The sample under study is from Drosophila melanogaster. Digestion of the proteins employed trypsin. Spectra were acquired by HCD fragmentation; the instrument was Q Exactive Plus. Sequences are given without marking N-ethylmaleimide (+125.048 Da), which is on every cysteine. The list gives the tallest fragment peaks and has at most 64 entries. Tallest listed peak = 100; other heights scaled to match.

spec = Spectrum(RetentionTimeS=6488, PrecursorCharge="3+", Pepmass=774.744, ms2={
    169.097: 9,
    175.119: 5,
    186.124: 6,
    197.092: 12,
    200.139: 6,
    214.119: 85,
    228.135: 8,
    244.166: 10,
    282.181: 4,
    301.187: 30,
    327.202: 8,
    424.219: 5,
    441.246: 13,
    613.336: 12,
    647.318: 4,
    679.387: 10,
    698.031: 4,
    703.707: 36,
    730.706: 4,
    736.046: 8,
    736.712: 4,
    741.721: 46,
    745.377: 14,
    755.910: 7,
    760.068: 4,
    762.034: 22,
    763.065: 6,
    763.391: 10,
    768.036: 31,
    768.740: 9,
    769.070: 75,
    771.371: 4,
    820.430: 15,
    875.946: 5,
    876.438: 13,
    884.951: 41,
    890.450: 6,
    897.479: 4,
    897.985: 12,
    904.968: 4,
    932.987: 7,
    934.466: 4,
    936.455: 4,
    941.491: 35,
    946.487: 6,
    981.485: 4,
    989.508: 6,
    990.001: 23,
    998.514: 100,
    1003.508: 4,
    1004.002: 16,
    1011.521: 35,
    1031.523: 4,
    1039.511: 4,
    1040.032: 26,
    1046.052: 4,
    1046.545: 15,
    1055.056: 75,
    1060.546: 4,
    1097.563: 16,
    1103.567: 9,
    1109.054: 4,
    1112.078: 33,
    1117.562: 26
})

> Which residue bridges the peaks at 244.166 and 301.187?
It works out to 57.021, which fits glycine (G) (residue mass 57.021).

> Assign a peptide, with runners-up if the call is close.
VNINIEEREGQNNIRIEGPK - 99%

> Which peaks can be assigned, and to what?
a2 186.12
b2-NH3 197.09
int(NI-CO) 200.14
b2 214.12
int(NI) 228.14
y2 244.17
y3 301.19
b3 327.20
b4-NH3 424.22
b4 441.25
y11^2+ 613.34
y18^3+ 703.71
y19^3+ 741.72
y13^2+ 755.91
precursor-H2O^3+ 768.74
precursor-NH3^3+ 769.07
y14^2+ 820.43
y15-H2O^2+ 875.95
y15-NH3^2+ 876.44
y15^2+ 884.95
y16-NH3^2+ 932.99
y16^2+ 941.49
y17-H2O^2+ 989.51
y17-NH3^2+ 990.00
y17^2+ 998.51
b17^2+ 1011.52
b18-NH3^2+ 1031.52
b18^2+ 1040.03
y18-H2O^2+ 1046.05
y18-NH3^2+ 1046.55
y18^2+ 1055.06
b9 1097.56
y19-NH3^2+ 1103.57
y19^2+ 1112.08